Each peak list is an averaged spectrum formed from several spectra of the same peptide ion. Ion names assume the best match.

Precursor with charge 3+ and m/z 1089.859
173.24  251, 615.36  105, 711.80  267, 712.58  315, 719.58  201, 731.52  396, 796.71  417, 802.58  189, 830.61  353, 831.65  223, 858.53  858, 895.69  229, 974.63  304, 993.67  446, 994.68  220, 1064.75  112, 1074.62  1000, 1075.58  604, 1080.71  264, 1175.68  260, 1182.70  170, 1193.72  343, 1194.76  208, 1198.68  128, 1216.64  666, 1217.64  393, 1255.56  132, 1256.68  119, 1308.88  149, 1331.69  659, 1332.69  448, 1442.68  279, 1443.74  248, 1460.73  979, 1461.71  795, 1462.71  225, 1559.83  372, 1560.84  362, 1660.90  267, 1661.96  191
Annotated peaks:
m/z 1074.62: y8
m/z 1460.73: y12
m/z 858.53: y6
m/z 1461.71: y12 isotope
m/z 1216.64: y10
m/z 1331.69: y11
m/z 1075.58: y8 isotope
m/z 1332.69: y11 isotope
m/z 993.67: b9
m/z 731.52: b7
m/z 1217.64: y10 isotope
m/z 1559.83: y13
m/z 1560.84: y13 isotope
m/z 830.61: b8
m/z 1193.72: b11
m/z 1442.68: y12-H2O
m/z 711.80: b13^2
m/z 1660.90: y14
m/z 1080.71: b10
m/z 1175.68: b11-H2O
m/z 895.69: b17-H2O^2
m/z 831.65: b8 isotope
m/z 994.68: b9 isotope
m/z 1194.76: b11 isotope
m/z 1661.96: y14 isotope
m/z 802.58: a8
m/z 1198.68: y10-H2O
Top candidate: VPILNGHVYSINDNATVEDAATDYEFMIR
Probability correct: 90%
Modifications: none
Formula: C144H219N37O48S
Calculated monoisotopic mass: 3266.5554 Da
Explained intensity: 81%
Cleavages seen: 13 of 28

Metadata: Source organism: Zea mays. Fragmentation | HCD. Fragment tolerance: 0.5 m/z.